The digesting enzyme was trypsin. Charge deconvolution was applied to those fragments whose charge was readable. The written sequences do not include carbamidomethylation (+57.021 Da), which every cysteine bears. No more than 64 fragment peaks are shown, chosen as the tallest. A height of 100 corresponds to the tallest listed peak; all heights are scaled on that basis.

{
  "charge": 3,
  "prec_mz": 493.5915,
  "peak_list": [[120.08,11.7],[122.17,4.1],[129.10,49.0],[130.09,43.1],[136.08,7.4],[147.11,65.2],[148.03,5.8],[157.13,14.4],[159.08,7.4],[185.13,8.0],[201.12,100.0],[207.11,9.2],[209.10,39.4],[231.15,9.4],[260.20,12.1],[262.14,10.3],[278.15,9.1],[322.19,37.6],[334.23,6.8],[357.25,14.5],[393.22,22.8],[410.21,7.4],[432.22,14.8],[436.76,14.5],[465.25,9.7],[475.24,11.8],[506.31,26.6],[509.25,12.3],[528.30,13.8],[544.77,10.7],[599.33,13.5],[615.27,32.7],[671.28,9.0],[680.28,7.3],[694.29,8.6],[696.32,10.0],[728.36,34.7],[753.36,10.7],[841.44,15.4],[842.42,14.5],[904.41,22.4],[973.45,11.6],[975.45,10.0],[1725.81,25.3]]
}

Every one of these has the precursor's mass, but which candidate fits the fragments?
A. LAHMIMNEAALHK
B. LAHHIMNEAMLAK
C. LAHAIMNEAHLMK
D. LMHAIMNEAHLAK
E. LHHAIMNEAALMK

The answer is C, LAHAIMNEAHLMK. b and y ions matched: 3 for A, 4 for B, 11 for C, 1 for D and 4 for E.

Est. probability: 0.99
Peak identities: 147.11 is y1, 278.15 is y2, 528.30 is y4, 599.33 is y5, 842.42 is y7, 973.45 is y8, 432.22 is y11(3+), 185.13 is b2, 322.19 is b3, 393.22 is b4, 506.31 is b5, 544.77 is b10(2+), 129.10 is y1-H2O, 130.09 is y1-NH3, 157.13 is a2